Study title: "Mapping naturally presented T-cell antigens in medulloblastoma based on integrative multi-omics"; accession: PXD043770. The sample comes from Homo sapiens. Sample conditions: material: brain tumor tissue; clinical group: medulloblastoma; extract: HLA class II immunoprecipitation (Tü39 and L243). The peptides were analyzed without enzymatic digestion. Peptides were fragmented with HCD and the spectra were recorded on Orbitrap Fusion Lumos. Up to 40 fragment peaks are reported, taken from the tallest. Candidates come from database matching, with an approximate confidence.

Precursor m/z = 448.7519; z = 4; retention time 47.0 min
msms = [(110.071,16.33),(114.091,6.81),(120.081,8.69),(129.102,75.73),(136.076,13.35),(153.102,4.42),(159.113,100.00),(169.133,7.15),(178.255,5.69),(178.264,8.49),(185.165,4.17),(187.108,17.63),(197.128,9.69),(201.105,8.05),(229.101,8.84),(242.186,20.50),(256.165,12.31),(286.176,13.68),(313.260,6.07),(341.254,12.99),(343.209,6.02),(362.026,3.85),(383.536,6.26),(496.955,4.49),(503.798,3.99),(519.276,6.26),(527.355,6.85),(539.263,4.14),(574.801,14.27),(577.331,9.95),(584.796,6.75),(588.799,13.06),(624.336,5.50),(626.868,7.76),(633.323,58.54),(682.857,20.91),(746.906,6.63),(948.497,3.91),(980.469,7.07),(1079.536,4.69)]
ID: SVIKVPMMNSKKYPVA (secure)
Modifications: none; Elemental formula: C81H138N20O21S2; Bonds covered: 8 of 15; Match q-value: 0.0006; Protein: Plasma protease C1 inhibitor (SERPING1, P05155); Position in protein: 318-333; Observed mass: 1790.978 Da; Stretches of unproven order: S1-V2, M8-K11, K12-Y13, P14-A16
Explained peaks: a2 (159.11), y11^2 (633.32), y12^2 (682.86), int IK (242.19), b2 (187.11), y3 (286.18), immonium Y (136.08), int VIK (341.25), y5 (577.33), int VP (197.13), int PM (229.10), int PM-28 (201.11), int VP-28 (169.13), b5 (527.36), y10^2 (584.80), y13^2 (746.91), y9^2 (519.28)